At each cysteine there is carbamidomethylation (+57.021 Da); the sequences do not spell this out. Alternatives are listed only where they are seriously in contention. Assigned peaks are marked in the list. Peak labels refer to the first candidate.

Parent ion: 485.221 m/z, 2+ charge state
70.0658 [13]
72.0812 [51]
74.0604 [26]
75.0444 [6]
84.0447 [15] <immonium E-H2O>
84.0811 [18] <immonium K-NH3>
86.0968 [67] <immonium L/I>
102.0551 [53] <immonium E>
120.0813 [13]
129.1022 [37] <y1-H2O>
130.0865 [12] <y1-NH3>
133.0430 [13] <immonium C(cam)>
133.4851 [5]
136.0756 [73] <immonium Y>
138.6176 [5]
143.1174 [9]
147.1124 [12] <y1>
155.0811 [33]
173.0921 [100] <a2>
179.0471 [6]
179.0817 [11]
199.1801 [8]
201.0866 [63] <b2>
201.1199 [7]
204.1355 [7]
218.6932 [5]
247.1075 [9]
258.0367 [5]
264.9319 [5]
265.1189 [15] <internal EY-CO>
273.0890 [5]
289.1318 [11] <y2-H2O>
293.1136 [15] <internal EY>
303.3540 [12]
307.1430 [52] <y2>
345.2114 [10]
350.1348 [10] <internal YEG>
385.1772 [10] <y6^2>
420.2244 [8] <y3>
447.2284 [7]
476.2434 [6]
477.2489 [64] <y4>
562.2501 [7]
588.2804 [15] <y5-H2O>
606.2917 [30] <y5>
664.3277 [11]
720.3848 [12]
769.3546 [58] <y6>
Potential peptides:
* AEYEGLCK: confident
Modifications: only the fixed ones | Formula: C41H64N10O15S | Monoisotopic mass: 968.4273 Da | Matched intensity: 72% | Measured neutral mass: 968.427 Da | Order not fixed by the main ion series: A1-E2

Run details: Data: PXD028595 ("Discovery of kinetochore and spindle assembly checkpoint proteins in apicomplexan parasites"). Sample organism: Plasmodium berghei anka. Sample details: strain: ANKA; extract: immunoprecipitation (on-bead digest). Instrument used: Q Exactive HF.